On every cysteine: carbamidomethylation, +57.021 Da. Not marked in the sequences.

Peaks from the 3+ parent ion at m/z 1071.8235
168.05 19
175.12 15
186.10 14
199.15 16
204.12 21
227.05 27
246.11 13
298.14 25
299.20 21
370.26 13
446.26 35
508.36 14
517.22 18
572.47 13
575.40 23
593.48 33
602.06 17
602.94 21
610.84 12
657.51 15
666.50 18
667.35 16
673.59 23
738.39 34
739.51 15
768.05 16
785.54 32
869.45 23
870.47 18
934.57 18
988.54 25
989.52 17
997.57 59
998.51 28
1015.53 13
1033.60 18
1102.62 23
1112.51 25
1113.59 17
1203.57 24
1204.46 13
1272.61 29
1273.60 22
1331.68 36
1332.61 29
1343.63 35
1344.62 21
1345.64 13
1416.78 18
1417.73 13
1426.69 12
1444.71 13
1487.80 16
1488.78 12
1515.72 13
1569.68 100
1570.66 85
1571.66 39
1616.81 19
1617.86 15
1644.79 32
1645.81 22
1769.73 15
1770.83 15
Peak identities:
| m/z | ion |
|---|---|
| 175.12 | y1+ +R |
| 246.11 | y2+ +A |
| 446.26 | y4+ +SL |
| 575.40 | y5+ +E |
| 738.39 | y6+ +Y |
| 869.45 | y7+ +M |
| 997.57 | y8+ +Q |
| 1112.51 | y9+ +D |
| 1272.61 | y10+ +C |
| 1343.63 | y11+ +A |
| 1569.68 | y13+ +PE |
| 785.54 | y13++ |
| 1769.73 | y15+ +AE |
| 1015.53 | y26+++ |
| 370.26 | b4+ |
| 517.22 | b5+ +F |
| 988.54 | b9+ |
| 1102.62 | b10+ +N |
| 1203.57 | b11+ +T |
| 1331.68 | b12+ +Q |
| 666.50 | b12++ |
| 1444.71 | b13+ +I |
| 1515.72 | b14+ +A |
| 1644.79 | b15+ +E |
| 1426.69 | b13-H2O+ |
| 1416.78 | a13+ |
| 739.51 | y6+ isotope |
| 989.52 | b9+ isotope |
| 998.51 | y8+ isotope |
| 1204.46 | b11+ isotope |
| 1273.60 | y10+ isotope |
| 1332.61 | b12+ isotope |
| 1344.62 | y11+ isotope |
| 1570.66 | y13+ isotope |
| 1645.81 | b15+ isotope |
| 1770.83 | y15+ isotope |
Sequence: VAQAFREGENTQIAEPEACDQMYESLAR (confident, 99%)
Matched intensity: 65% | Source protein: Ubiquinol-cytochrome c reductase complex assembly factor 2 (Uqcc2, Q9CQY6) | Measured neutral mass: 3212.449 Da | Residues the ladder does not order: V1-A2, Q3-A4, R6-E9, P16-E17, S25-L26

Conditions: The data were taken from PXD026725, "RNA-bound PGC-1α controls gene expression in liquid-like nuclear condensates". Organism of origin: Mus musculus. The proteins were cleaved with trypsin. Low-resolution MS/MS; allow 0.5 m/z on fragment masses.